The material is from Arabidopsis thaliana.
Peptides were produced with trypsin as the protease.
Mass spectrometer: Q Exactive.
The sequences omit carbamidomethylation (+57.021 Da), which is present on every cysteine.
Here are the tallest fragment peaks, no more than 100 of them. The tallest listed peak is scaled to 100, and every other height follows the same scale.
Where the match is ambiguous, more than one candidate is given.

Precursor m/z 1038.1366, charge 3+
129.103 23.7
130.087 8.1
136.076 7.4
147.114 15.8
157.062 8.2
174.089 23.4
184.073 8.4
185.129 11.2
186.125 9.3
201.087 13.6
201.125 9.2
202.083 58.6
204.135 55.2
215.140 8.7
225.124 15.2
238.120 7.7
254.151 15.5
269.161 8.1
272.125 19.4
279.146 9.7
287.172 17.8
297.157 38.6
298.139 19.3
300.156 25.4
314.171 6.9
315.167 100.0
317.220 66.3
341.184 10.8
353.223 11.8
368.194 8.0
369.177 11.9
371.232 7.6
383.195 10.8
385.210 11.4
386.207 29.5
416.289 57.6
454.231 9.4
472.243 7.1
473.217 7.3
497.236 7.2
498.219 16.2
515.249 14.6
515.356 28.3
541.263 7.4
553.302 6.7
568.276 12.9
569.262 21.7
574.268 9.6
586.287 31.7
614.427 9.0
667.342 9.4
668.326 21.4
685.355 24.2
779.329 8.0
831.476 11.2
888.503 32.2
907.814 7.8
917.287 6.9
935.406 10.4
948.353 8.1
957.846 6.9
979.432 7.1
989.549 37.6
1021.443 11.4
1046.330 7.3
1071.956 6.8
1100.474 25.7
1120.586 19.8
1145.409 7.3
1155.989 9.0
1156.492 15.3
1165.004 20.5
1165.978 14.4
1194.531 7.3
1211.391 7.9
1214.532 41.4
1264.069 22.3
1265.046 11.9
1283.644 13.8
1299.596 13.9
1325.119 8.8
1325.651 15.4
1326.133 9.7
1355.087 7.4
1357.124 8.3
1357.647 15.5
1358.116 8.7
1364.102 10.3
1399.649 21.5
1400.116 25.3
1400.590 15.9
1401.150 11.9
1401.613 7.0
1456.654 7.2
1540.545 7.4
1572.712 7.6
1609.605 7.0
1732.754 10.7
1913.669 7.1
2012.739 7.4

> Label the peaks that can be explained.
y1 (147.114), y2 (204.135), y3 (317.220), y4 (416.289), y5 (515.356), y6 (614.427), y8 (831.476), y9 (888.503), y10 (989.549), y11 (1120.586), y12 (1283.644), y14 (1572.712), y15 (1732.754), y16 2+ (935.406), y18 2+ (1021.443), y19 2+ (1071.956), y20 2+ (1100.474), y21 2+ (1165.004), y22 2+ (1214.532), y23 2+ (1264.069), y24 2+ (1299.596), y25 2+ (1364.102), y26 2+ (1399.649), b2 (202.083), b3 (315.167), b4 (386.207), b5 (515.249), b6 (586.287), b7 (685.355), y1-H2O (129.103), y1-NH3 (130.087), y2-H2O (186.125), y21-H2O 2+ (1155.989), y21-NH3 2+ (1156.492), y25-H2O 2+ (1355.087), b2-H2O (184.073), b3-H2O (297.157), b3-NH3 (298.139), b4-H2O (368.194), b4-NH3 (369.177), b5-H2O (497.236), b5-NH3 (498.219), b6-H2O (568.276), b6-NH3 (569.262), b7-H2O (667.342), b7-NH3 (668.326), a2 (174.089), a3 (287.172), internal-LA (185.129), internal-AE (201.087), internal-SL (201.125), internal-AEA (272.125), internal-EAV (300.156), internal-LAE (314.171), internal-LAEA (385.210), immonium Y (136.076)

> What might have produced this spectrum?
NSLAEAVVEGTGDHCCEYMTGGCVVVLGK, 99%

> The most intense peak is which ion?
m/z 315.167, ion b3, the first 3 residues (NSL), charge 1+.